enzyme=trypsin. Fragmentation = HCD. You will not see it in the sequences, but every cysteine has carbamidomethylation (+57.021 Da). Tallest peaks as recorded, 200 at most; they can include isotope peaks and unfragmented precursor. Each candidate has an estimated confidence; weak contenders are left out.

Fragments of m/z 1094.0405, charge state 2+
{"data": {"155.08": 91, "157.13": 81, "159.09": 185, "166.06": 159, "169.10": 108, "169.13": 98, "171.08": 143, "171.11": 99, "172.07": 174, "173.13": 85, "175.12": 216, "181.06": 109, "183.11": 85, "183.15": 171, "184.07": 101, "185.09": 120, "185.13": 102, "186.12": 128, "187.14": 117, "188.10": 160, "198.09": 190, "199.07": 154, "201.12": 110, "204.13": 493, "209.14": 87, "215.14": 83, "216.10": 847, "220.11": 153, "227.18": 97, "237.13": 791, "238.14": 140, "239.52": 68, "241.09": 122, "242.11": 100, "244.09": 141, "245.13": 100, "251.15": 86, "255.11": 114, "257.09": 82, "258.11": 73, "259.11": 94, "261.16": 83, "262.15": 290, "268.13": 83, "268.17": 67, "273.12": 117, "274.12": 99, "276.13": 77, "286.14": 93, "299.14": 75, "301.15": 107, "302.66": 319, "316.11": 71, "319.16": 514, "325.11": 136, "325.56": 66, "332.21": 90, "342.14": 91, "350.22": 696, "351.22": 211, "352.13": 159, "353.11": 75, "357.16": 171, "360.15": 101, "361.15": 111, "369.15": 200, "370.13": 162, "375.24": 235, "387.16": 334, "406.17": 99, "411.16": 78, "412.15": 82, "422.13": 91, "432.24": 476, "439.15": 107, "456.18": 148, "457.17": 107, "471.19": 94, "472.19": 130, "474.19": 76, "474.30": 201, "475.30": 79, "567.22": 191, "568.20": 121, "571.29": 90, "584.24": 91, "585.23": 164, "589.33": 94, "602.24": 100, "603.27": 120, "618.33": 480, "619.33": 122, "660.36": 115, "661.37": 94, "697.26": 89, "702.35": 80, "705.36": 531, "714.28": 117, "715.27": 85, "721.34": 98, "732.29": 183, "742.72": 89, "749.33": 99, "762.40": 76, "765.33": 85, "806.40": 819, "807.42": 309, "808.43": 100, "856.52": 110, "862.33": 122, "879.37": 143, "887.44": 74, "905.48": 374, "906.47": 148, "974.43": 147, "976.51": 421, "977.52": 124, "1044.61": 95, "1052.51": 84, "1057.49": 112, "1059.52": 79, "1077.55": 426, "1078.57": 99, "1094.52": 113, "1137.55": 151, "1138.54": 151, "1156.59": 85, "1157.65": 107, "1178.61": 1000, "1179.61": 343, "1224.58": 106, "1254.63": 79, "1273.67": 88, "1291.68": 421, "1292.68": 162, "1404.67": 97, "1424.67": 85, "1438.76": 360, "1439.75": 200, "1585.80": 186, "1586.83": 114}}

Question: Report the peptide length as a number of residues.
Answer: Peptide length = 20 residues.

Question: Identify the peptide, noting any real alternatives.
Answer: NTNGSQFFITTAVTSWLDGK
ID confidence: 98%

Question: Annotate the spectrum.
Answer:
- 1178.61: y11
- 216.10: b2
- 806.40: y7
- 705.36: y6
- 319.16: y3
- 204.13: y2
- 618.33: y5
- 432.24: y4
- 1077.55: y10
- 976.51: y9
- 1291.68: y12
- 905.48: y8
- 1438.76: y13
- 1179.61: y11+i
- 387.16: b4
- 369.15: b4-H2O
- 1439.75: y13+i
- 198.09: b2-H2O
- 1585.80: y14
- 159.09: immonium W
- 732.29: b7-NH3
- 172.07: int NG
- 585.23: b6-NH3
- 370.13: b4-NH3
- 1292.68: y12+i
- 188.10: a2
- 199.07: b2-NH3
- 456.18: b5-H2O
- 879.37: b8-NH3
- 186.12: y2-H2O
- 977.52: y9+i
- 619.33: y5+i
- 273.12: int TNG
- 187.14: int IT-CO
- 255.11: int TNG-H2O
- 201.12: int VT
- 301.15: y3-H2O
- 457.17: b5-NH3
- 360.15: int TNGS
- 602.24: b6
- 274.12: int SW
- 749.33: b7
- 171.11: int AV
- 286.14: int LDG
- 584.24: b6-H2O
- 1273.67: y12-H2O
- 173.13: int VT-CO
- 183.11: int VT-H2O
- 215.14: int IT
- 261.16: int FI
- 276.13: int QF
- 474.19: b5

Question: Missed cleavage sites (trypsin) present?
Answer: None.

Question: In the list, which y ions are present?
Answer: y2, y3, y4, y5, y6, y7, y8, y9, y10, y11, y12, y13 and y14.

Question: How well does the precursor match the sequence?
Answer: Since the calculated m/z is 1094.0395, the error works out to +0.9 ppm.

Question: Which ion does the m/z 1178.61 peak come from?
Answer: The peak at m/z 1178.61 is the ion y11, which here means the last 11 residues (TTAVTSWLDGK), charge 1+.